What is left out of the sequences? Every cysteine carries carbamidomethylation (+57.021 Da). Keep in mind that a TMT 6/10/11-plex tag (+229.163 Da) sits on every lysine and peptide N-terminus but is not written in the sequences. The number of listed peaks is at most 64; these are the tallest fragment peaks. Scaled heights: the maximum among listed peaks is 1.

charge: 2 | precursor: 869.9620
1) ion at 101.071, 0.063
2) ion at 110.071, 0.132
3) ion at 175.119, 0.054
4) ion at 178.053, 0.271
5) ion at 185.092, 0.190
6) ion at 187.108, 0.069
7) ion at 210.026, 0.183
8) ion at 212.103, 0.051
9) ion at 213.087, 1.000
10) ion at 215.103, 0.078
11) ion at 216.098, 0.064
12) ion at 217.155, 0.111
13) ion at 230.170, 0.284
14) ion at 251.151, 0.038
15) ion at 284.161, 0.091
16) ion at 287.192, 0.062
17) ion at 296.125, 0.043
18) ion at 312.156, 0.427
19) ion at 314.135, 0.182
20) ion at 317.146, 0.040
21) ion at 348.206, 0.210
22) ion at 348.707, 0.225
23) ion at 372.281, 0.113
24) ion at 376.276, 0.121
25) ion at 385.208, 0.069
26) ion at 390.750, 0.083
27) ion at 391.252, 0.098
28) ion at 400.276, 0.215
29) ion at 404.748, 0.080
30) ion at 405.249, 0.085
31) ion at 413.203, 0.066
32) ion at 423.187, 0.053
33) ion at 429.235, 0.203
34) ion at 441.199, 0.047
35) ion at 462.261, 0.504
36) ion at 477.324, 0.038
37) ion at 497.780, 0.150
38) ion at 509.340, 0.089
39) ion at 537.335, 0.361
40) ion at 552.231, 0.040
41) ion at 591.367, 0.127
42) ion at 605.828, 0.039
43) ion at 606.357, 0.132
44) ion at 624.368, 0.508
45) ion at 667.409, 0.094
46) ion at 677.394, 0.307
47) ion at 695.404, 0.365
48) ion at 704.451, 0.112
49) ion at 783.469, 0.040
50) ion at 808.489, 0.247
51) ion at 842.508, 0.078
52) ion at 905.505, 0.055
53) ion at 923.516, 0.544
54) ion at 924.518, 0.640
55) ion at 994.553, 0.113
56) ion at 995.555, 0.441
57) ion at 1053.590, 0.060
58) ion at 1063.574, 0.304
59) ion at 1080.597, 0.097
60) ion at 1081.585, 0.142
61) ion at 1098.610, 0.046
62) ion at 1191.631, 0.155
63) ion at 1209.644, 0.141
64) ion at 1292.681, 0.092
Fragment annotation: 101.071 [immonium Q], 110.071 [immonium H], 185.092 [PD-CO internal], 187.108 [DV-CO internal], 213.087 [PD internal], 215.103 [DV internal], 216.098 [SQ internal], 217.155 [y2], 230.170 [tag ion], 251.151 [IH internal], 287.192 [b1], 296.125 [TPD-H2O internal], 312.156 [PDV internal], 314.135 [TPD internal], 317.146 [SQT internal], 372.281 [a2], 400.276 [b2], 413.203 [TPDV internal], 429.235 [y4], 462.261 [b7 2+], 497.780 [b8 2+], 509.340 [a3], 537.335 [b3], 606.357 [b4-H2O], 624.368 [b4], 667.409 [a5], 677.394 [b5-H2O], 695.404 [b5], 808.489 [b6], 905.505 [b7-H2O], 923.516 [b7], 924.518 [b7 isotope], 994.553 [b8], 1053.590 [a9], 1063.574 [b9-H2O], 1081.585 [b9], 1191.631 [b10-H2O], 1209.644 [b10], 1292.681 [b11-H2O]
What it could be:
- GIHSAIDASQTPDVV (0.99)
Modified residues: only the fixed ones | Calculated monoisotopic mass: 1737.9100 Da | Precursor mass error: -0.3 ppm | Backbone bonds with an ion: 12 of 14 | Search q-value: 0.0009 | Source protein: Adenylate kinase 2, mitochondrial (AK2, P54819) | Location: 205-219 | Taxon: Homo sapiens | Residues the ladder does not order: P12-D13

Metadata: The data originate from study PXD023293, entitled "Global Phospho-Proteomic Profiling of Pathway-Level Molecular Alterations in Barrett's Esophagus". The sample was prepared from Homo sapiens. The sample: material: esophageal biopsy; multiplexed: Barrett's esophagus, paired adjacent normal and non-Barrett's control biopsies. Cleavage enzyme: trypsin. The peptides were measured on Q Exactive HF-X. Fragment peaks have been charge-reduced to 1+ wherever their charge could be determined.